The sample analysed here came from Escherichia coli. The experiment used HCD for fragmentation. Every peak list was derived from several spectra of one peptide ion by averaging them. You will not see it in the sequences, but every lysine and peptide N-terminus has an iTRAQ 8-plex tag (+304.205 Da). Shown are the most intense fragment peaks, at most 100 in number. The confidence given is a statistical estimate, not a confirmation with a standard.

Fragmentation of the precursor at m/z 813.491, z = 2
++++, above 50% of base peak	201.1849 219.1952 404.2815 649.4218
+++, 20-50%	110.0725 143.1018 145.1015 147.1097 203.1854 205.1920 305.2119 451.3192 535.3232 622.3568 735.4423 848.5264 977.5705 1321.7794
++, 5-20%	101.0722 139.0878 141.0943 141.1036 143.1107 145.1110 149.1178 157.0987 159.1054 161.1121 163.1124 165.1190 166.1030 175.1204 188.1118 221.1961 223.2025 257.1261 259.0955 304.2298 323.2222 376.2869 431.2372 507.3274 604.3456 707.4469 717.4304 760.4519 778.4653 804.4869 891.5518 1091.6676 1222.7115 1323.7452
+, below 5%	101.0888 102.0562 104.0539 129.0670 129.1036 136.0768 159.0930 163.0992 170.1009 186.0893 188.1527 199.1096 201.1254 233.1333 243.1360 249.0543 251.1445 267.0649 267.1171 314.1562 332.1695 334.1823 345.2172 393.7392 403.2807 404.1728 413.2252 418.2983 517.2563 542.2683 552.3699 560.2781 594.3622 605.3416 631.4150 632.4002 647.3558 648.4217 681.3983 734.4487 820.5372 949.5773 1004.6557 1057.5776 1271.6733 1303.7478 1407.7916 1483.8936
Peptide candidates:
  VMSLLEPTK (very high)
Elemental formula: C59[13C]14H128N16[15N]2O20S
Bonds covered: 8 of 8
Source protein: Tryptophan--tRNA ligase (trpS, P00954)
Residues: 186-194
Species: Escherichia coli
Residues the ladder does not order: none
Peaks accounted for: 102.0562 E immonium; 104.0539 M immonium; 199.1096 internal-PT; 201.1254 internal-SL; 243.1360 internal-LE; 305.2119 whole tag; 314.1562 internal-MSL-H2O; 332.1695 internal-MSL; 376.2869 a1; 404.2815 b1; 451.3192 y1; 507.3274 a2; 535.3232 b2; 552.3699 y2; 594.3622 a3; 604.3456 b3-H2O; 605.3416 b3-H2O isotope; 622.3568 b3; 631.4150 y3-H2O; 632.4002 y3-NH3; 649.4218 y3; 707.4469 a4; 717.4304 b4-H2O; 735.4423 b4; 760.4519 y4-H2O; 778.4653 y4; 804.4869 precursor-H2O++; 820.5372 a5; 848.5264 b5; 891.5518 y5; 949.5773 a6; 977.5705 b6; 1091.6676 y7; 1222.7115 y8